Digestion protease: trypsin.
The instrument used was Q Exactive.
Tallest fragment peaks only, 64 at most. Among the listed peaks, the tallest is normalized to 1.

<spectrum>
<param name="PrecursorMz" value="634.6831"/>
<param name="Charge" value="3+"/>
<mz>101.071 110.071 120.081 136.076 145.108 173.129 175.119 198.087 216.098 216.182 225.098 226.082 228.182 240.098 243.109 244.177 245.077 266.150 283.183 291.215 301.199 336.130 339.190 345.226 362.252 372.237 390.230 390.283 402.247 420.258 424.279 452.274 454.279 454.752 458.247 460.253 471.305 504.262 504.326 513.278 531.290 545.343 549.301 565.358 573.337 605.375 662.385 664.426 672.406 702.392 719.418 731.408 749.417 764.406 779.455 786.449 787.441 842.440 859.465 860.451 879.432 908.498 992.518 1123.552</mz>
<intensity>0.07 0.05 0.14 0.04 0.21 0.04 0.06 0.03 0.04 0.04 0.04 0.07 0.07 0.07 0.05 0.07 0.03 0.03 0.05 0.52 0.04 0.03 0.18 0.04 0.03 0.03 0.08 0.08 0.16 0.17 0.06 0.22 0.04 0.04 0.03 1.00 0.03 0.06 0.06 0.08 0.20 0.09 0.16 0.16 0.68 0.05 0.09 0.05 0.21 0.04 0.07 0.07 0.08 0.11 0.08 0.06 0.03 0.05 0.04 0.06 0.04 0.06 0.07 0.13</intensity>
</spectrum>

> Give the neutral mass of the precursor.
M = (m/z − 1.00728) × 3 = 1901.027 Da.

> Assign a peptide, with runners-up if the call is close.
[+144.1021]-GHILVDEFQNTNVK[+144.1021] [0.99]

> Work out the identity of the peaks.
ion	m/z
Imm-Q	101.071
Imm-H	110.071
Imm-F	120.081
intact tag	145.108
b4++	283.183
y1	291.215
b2	339.190
b6++	390.230
y2	390.283
a3	424.279
b3	452.274
b7++	454.752
y3	504.326
b4	565.358
y4	605.375
b5	664.426
y5-NH3	702.392
y5	719.418
b6	779.455
y13-NH3++	842.440
b7	908.498

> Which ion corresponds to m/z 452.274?
The peak at m/z 452.274 is assigned to b3, which represents the first 3 residues (GHI), charge 1+.

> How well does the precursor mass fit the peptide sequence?
Expected m/z 634.6823; deviation +1.3 ppm.

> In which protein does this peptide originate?
Glutathione reductase, mitochondrial (Gsr, P47791), residues 333 to 346.

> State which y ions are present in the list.
y1, y2, y3, y4 and y5.